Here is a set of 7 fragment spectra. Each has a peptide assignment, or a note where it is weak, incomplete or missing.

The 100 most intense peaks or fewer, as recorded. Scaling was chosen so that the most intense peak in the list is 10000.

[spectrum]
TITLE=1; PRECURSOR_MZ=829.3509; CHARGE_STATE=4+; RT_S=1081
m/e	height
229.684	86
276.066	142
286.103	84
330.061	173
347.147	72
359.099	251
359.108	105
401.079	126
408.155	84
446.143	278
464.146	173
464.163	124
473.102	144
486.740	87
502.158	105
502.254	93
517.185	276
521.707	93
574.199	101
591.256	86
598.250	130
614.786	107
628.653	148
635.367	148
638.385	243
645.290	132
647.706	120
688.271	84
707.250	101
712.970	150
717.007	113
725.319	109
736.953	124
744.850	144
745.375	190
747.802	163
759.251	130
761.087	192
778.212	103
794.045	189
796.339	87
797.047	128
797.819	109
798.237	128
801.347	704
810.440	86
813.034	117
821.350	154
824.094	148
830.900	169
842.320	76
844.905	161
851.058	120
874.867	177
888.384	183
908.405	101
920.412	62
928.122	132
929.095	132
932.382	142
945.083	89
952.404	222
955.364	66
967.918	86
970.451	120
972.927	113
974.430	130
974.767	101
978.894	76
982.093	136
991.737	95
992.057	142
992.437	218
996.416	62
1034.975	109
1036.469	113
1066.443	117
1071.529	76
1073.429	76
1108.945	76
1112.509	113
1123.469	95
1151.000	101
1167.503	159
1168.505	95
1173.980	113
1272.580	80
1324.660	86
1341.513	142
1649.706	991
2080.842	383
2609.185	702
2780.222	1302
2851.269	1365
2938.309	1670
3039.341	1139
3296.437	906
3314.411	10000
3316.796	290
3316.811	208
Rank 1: DC[Carbamidomethyl]TSAGN[Deamidated]GDQRGATKGGNDGC[Carbamidomethyl]YTC[Carbamidomethyl]GDVGHVAR (prob. 70%); else DC[Carbamidomethyl]TSAGNGDQRGATKGGN[Deamidated]DGC[Carbamidomethyl]YTC[Carbamidomethyl]GDVGHVAR (prob. 10%)
The peaks do not settle the modification site.
Measured neutral mass: 3313.374 Da
Interpreted peaks (first sequence):
  276.066 b2+
  359.099 b3-H2O+
  446.143 b4-H2O+
  464.146 b4+
  517.185 b5-H2O+
  574.199 b6-H2O+
  638.385 y6+
  688.271 b14-NH3++
  707.250 b7+
  810.440 y8+
  851.058 y24+++
  874.867 b18++
  908.405 y26+++
  932.382 b19++
  952.404 b20-NH3++
  970.451 y9+
  1071.529 y10+
  2080.842 b21+
  2780.222 y27+
  2851.269 y28+
  2938.309 y29+
  3039.341 y30+
  3314.411 precursor+

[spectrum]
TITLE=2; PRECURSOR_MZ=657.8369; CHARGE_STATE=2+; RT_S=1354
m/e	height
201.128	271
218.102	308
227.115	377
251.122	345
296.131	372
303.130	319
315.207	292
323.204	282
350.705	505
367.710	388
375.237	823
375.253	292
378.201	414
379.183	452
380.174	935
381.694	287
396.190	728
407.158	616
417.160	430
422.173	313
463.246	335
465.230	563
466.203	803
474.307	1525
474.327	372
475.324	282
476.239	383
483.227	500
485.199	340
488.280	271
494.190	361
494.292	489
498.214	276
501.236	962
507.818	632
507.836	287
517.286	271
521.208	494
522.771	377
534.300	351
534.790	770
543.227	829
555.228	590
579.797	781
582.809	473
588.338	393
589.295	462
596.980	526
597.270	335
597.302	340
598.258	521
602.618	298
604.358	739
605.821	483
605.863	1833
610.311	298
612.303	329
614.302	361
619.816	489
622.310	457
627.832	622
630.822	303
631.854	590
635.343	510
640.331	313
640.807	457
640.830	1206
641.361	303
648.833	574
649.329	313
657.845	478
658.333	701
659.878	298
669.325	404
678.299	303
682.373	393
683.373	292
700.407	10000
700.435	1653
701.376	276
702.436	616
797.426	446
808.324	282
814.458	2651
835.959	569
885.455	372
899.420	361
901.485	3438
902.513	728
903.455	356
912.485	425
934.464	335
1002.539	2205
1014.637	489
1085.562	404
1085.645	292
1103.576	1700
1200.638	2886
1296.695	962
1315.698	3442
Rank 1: NPTTSNPEVSIR (prob. 99%)
Mods: none; Measured neutral mass: 1313.659 Da; Order not fixed by the main ion series: P7-E8, S10-R12
Interpreted peaks:
  296.131 b3-NH3+
  303.130 int TSN
  350.705 y6++
  375.237 y3+
  396.190 b4-H2O+
  474.307 y4+
  483.227 b5-H2O+
  501.236 b5+
  597.270 b6-H2O+
  598.258 b6-NH3+
  648.833 precursor-H2O++
  649.329 precursor-H2O++ iso1
  657.845 precursor++
  700.407 y6+
  797.426 y7-NH3+
  814.458 y7+
  901.485 y8+
  1002.539 y9+
  1085.562 y10-H2O+
  1103.576 y10+
  1200.638 y11+

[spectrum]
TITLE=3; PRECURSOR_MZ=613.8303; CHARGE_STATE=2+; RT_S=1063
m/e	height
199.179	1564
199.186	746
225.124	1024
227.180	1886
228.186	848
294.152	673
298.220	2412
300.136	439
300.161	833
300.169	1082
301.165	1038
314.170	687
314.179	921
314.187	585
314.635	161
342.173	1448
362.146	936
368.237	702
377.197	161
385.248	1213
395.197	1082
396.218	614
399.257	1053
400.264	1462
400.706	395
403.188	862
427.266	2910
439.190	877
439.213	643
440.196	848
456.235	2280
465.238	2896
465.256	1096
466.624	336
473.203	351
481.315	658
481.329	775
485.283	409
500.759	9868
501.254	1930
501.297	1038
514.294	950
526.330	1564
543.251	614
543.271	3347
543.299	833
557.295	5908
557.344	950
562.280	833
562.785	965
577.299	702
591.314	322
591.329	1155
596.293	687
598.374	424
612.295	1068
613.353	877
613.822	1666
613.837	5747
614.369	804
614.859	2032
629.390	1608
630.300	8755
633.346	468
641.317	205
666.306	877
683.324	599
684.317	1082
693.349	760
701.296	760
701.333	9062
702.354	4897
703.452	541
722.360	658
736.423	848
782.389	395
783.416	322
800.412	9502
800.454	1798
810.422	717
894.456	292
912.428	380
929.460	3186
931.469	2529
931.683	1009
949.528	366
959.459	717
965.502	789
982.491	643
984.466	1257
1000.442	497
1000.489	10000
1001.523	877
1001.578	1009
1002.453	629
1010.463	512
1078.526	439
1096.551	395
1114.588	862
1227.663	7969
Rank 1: LLAEVASSH[Carbamidomethyl]SR (prob. 85%)
Mods: carbamidomethylation on H9; Measured neutral mass: 1225.646 Da; Order not fixed by the main ion series: S10-R11
Interpreted peaks:
  199.179 a2+
  227.180 b2+
  298.220 b3+
  342.173 y6-H2O++
  400.706 y7++
  427.266 b4+
  439.213 y3-NH3+
  456.235 y3+
  465.238 y8++
  526.330 b5+
  543.271 y4+
  557.295 y10++
  613.837 precursor++
  630.300 y5+
  683.324 y6-H2O+
  684.317 y6-NH3+
  701.333 y6+
  782.389 y7-H2O+
  800.412 y7+
  912.428 y8-NH3+
  929.460 y8+
  965.502 b9+
  982.491 y9-H2O+
  1000.489 y9+
  1096.551 y10-NH3+

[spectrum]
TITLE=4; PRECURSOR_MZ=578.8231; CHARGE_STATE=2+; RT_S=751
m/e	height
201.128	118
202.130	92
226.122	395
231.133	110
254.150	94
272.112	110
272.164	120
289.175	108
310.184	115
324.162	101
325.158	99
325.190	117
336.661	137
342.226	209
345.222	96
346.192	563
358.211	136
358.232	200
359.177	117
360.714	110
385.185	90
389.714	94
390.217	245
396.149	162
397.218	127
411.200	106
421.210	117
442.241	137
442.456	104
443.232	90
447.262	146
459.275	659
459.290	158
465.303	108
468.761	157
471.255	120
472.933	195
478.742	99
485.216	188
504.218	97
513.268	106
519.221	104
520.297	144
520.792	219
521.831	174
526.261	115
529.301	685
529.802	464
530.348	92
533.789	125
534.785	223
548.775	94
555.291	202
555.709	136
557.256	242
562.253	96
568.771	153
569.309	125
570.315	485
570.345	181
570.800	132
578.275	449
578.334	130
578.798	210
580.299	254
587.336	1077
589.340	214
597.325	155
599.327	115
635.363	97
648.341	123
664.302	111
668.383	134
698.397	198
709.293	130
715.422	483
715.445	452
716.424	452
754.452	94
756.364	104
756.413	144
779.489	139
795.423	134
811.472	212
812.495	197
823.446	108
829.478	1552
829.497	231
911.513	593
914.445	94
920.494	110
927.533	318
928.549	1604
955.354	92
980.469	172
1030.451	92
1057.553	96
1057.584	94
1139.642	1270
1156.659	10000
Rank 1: VEVNKQIGNR (prob. 99%)
Mods: none; Measured neutral mass: 1155.632 Da; Order not fixed by the main ion series: G8-R10
Interpreted peaks:
  201.128 a2+
  310.184 b3-H2O+
  346.192 y3+
  442.241 y4-NH3+
  459.275 y4+
  520.297 y9-H2O++
  520.792 y9-NH3++
  529.301 y9++
  529.802 y9++ iso1
  570.315 precursor-NH3++
  570.345 b5+
  587.336 y5+
  698.397 b6+
  715.422 y6+
  716.424 y6+ iso1
  811.472 b7+
  829.478 y7+
  911.513 y8-NH3+
  928.549 y8+
  1057.584 y9+
  1156.659 precursor+

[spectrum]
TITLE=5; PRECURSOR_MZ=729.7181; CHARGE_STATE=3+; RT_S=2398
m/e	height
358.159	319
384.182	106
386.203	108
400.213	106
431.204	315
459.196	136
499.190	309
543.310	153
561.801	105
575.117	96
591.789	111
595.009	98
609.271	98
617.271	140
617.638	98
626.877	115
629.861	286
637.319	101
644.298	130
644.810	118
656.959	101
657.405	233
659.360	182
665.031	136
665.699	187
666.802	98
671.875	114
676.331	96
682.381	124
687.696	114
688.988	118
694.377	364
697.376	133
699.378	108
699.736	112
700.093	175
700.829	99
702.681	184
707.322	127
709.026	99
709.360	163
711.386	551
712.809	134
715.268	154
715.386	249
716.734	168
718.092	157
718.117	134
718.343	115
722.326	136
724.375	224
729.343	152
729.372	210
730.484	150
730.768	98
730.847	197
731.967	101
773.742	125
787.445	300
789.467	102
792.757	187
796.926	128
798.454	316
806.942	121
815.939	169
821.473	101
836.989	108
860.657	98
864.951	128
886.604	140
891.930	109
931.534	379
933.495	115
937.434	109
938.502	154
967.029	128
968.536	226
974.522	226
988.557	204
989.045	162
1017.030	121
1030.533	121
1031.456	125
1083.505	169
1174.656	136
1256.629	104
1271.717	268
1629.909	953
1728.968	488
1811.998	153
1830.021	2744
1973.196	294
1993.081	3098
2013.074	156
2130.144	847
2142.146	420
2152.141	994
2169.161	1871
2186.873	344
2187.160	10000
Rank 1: GHYTVGK[Carbamidomethyl]EIVDLC[Carbamidomethyl]LDRVR (prob. 35%)
Measured neutral mass: 2186.132 Da
Interpreted peaks:
  358.159 b3+
  629.861 y10++
  665.031 y16+++
  694.377 y11++
  806.942 y13-NH3++
  931.534 y7+
  1256.629 b11+
  1629.909 y13+
  1728.968 y14+
  1811.998 y15-H2O+
  1830.021 y15+
  1993.081 y16+
  2013.074 b17+
  2130.144 y17+
  2187.160 precursor+

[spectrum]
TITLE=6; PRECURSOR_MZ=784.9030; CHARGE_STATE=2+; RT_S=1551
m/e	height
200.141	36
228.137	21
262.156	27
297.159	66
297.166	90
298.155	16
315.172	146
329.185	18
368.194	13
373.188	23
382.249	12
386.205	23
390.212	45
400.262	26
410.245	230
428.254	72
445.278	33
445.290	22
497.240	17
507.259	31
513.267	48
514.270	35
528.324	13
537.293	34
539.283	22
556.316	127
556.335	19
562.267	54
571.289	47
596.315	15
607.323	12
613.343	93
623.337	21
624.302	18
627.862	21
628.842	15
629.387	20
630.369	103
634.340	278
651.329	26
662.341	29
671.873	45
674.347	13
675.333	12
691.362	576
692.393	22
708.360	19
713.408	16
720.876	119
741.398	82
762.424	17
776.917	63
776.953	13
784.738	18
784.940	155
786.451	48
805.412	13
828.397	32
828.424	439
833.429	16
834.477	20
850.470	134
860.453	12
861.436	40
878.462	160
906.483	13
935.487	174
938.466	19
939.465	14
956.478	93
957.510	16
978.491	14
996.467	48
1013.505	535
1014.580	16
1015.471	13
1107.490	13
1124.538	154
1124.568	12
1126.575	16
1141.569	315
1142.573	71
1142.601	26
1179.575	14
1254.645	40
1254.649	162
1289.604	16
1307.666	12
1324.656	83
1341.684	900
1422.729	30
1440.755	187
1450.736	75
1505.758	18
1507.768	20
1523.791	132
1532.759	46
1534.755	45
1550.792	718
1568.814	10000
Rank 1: [Carbamidomethyl]-AVSLQGQHGPFQSR (prob. 90%)
Mods: carbamidomethylation on the N-terminus; Measured neutral mass: 1567.791 Da; Order not fixed by the main ion series: P10-F11, S13-R14
Interpreted peaks:
  200.141 a2+
  228.137 b2+
  262.156 y2+
  297.159 b3-H2O+
  315.172 b3+
  329.185 int SLQ
  373.188 y3-NH3+
  390.212 y3+
  400.262 a4+
  410.245 b4-H2O+
  428.254 b4+
  507.259 y9++
  528.324 a5+
  556.316 b5+
  571.289 y10++
  596.315 b6-NH3+
  613.343 b6+
  634.340 y5+
  662.341 y12-H2O++
  691.362 y6+
  713.408 a7+
  720.876 y13++
  741.398 b7+
  828.424 y7+
  850.470 a8+
  860.453 b8-H2O+
  861.436 b8-NH3+
  878.462 b8+
  935.487 b9+
  938.466 y8-H2O+
  939.465 y8-H2O+ iso1
  956.478 y8+
  1013.505 y9+
  1124.538 y10-NH3+
  1141.569 y10+
  1142.573 y10+ iso1
  1254.649 y11+
  1307.666 b12+
  1324.656 y12-NH3+
  1341.684 y12+
  1440.755 y13+
  1568.814 precursor+

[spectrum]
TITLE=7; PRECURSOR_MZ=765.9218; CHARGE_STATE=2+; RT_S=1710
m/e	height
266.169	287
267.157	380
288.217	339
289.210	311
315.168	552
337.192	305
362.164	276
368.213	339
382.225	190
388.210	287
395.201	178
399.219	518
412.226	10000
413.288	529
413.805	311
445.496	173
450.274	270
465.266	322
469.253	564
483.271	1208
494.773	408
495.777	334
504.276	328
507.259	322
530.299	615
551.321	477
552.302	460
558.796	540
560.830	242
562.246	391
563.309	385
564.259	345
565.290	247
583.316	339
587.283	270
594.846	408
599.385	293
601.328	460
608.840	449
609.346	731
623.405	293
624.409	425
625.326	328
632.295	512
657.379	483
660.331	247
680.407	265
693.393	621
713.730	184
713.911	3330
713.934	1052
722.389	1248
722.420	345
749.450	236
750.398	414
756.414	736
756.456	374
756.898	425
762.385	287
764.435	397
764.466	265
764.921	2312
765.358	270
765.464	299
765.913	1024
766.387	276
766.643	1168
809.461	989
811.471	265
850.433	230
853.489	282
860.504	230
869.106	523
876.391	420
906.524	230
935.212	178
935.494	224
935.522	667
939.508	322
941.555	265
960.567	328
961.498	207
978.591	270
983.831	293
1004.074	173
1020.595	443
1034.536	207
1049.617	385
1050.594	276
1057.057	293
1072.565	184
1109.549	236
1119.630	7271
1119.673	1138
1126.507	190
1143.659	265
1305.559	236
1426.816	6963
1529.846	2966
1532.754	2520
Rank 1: LAKGPGGDIPAAAPPAQ (prob. 25%)
Measured neutral mass: 1529.829 Da
Interpreted peaks:
  315.168 y3+
  337.192 int AAPP
  395.201 y4-NH3+
  412.226 y4+
  450.274 b5-NH3+
  551.321 b13-H2O++
  608.840 b14++
  625.326 y7+
  657.379 b15++
  722.389 y8+
  809.461 b9+
  906.524 b10+
  1119.630 b13+

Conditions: Origin (species): Arabidopsis thaliana. Experimental condition: material: seedlings; time: 10 days; extract: anti-GFP immunoprecipitation. Digestion protease: trypsin. Fragment spectra were generated by CID and measured on timsTOF Pro.